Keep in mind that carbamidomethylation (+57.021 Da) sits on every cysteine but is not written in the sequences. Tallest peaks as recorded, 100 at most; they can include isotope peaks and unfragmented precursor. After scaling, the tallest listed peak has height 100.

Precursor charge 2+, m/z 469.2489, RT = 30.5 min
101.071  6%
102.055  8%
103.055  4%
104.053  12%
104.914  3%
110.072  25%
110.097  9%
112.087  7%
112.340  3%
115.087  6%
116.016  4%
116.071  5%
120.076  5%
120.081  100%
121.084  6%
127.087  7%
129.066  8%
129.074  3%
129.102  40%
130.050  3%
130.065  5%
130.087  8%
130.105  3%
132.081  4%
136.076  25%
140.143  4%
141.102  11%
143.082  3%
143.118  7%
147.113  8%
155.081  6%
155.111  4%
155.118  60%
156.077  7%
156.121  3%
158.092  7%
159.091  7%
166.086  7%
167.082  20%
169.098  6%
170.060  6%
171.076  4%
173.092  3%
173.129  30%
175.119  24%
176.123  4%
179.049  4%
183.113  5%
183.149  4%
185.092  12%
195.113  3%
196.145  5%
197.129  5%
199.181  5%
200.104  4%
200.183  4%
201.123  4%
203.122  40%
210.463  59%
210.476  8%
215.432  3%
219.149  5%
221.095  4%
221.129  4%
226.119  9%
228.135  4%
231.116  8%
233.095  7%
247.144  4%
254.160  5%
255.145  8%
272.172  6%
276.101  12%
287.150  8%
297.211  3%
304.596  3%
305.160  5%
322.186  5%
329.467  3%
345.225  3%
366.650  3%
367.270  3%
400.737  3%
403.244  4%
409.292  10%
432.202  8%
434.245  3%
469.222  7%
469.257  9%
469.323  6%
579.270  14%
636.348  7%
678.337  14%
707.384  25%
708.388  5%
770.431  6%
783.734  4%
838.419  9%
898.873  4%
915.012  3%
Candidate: VMATNVFR
Estimated probability: 95%
Modifications: none
Bond coverage: 5 of 7
Protein: Uncharacterized protein (BOX15_Mlig000002g2, A0A267ESJ0)
Taxon: Macrostomum lignano
Observed mass: 936.483 Da
Fragment annotation: immonium M = 104.053, immonium R-NH3 = 112.087, immonium F = 120.081, immonium F isotope = 121.084, y_1-NH3+ = 158.092, y_1+ = 175.119, y_1+ isotope = 176.123, a_2+ = 203.122, b_2+ = 231.116, y_2-NH3+ = 305.160, y_2+ = 322.186, y_3-H2O+ = 403.244, y_5+ = 636.348, y_6+ = 707.384, y_6+ isotope = 708.388, y_7+ = 838.419

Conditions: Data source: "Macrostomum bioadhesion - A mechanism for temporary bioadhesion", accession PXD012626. In terms of species, the sample is from Macrostomum lignano. Recorded for this sample: strain: DV1. The sample was digested using trypsin. MS2 spectra: HCD, acquired on Q Exactive.